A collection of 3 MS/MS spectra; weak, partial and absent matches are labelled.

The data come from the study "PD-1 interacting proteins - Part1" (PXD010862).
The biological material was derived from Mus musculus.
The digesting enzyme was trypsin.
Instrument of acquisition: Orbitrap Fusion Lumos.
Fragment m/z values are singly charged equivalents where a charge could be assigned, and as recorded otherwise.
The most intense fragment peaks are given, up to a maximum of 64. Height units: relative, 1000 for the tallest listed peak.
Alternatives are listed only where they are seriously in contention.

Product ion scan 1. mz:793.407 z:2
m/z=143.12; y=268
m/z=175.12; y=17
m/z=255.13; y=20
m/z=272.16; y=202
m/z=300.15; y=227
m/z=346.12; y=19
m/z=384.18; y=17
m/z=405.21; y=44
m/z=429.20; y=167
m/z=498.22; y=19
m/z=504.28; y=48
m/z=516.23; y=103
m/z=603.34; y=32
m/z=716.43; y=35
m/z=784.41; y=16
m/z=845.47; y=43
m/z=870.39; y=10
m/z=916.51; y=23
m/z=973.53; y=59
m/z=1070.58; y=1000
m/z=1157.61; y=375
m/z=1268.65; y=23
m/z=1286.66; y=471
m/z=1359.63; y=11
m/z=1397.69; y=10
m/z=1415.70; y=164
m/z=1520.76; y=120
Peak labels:
175.12,y1 +R
405.21,y3 +TE
504.28,y4 +V
603.34,y5 +V
716.43,y6 +L
845.47,y7 +E
916.51,y8 +A
973.53,y9 +G
1070.58,y10 +P
1157.61,y11 +S
1286.66,y12 +E
1415.70,y13 +E
300.15,b2 +[+57.0215]-IE
429.20,b3 +E
516.23,b4 +S
870.39,b8
1268.65,y12-H2O
1397.69,y13-H2O
498.22,b4-H2O
143.12,a1
272.16,a2
784.41,precursor-H2O 2+
346.12,EES internal
Shortlist:
* [+57.0215]-IEESPGAELVVTER (likely)
Precursor neutral mass: 1584.799 Da

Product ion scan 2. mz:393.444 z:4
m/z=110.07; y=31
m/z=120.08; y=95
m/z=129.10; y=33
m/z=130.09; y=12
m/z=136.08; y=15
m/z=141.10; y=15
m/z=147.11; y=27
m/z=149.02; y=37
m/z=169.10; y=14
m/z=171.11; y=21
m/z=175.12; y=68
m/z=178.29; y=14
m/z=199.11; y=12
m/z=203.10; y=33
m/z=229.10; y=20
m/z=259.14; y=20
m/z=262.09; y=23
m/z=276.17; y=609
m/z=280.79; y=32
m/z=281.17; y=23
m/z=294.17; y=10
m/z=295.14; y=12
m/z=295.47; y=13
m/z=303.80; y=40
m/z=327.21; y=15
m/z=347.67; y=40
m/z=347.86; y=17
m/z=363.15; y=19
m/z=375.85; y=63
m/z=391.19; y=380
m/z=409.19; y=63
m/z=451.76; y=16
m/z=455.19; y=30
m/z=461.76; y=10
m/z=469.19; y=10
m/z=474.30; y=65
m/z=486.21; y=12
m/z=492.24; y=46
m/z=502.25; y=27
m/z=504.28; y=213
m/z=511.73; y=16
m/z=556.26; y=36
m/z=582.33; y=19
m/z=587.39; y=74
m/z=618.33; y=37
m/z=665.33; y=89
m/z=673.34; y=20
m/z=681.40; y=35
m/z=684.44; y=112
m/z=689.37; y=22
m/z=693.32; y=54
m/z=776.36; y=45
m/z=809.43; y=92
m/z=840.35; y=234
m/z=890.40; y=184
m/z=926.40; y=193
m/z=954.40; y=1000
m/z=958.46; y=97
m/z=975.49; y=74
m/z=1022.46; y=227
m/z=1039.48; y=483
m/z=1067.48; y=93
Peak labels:
175.12,y1 +R
276.17,y2 +T
391.19,y3 +D
504.28,y4 +L
294.17,b2 +RH
409.19,b3 +D
556.26,b4 +F
693.32,b5 +H
840.35,b6 +M[+15.9949]
280.79,b6 3+
954.40,b7 +N
1067.48,b8 +I
259.14,y2-NH3
776.36,b6-CH4SO
890.40,b7-CH4SO
469.19,b7-NH3 2+
665.33,a5
926.40,a7
1039.48,a8
262.09,M[+15.9949]N internal
110.07,immonium H
120.08,immonium F
Shortlist:
* RHDFHM[+15.9949]NILDTR (confident)
Mods: oxidation on M6
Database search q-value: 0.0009
From protein: Programmed cell death protein 1 (Pdcd1, Q02242)
Precursor neutral mass: 1569.747 Da
Residues the ladder does not order: R1-H2

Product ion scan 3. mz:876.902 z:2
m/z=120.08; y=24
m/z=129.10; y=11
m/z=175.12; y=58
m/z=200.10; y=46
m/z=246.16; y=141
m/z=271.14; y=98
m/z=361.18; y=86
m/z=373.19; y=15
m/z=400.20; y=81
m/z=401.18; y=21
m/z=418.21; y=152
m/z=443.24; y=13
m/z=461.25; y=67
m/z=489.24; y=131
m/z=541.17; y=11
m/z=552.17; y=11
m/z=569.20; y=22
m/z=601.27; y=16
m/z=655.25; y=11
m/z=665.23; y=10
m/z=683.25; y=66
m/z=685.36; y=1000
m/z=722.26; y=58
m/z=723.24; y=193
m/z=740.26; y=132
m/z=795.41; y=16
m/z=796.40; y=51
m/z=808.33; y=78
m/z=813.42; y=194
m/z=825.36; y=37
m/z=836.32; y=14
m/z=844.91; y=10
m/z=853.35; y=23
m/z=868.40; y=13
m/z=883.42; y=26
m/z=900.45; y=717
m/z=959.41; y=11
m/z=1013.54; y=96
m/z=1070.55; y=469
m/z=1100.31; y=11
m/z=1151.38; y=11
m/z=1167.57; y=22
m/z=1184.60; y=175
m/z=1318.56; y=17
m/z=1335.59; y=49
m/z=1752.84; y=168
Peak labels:
175.12,y1 +R
246.16,y2 +A
361.18,y3 +D
489.24,y4 +Q
685.36,y6 +PV
813.42,y7 +Q
900.45,y8 +S
1013.54,y9 +L
1070.55,y10 +G
1184.60,y11 +N
1335.59,y12 +C[+47.9847]
200.10,b2 +QA
271.14,b3 +A
418.21,b4 +F
569.20,b5 +C[+47.9847]
683.25,b6 +N
740.26,b7 +G
853.35,b8 +L
795.41,y7-H2O
796.40,y7-NH3
883.42,y8-NH3
1167.57,y11-NH3
1318.56,y12-NH3
400.20,b4-H2O
401.18,b4-NH3
552.17,b5-NH3
665.23,b6-H2O
722.26,b7-H2O
723.24,b7-NH3
836.32,b8-NH3
655.25,a6
825.36,a8
120.08,immonium F
Shortlist:
* QAAFC[+47.9847]NGLSQPVQDAR (probable)
Mods: trioxidation on C5
From protein: Programmed cell death protein 1 (Pdcd1, Q02242)
Precursor neutral mass: 1751.789 Da
Residues the ladder does not order: Q1-A2, P11-V12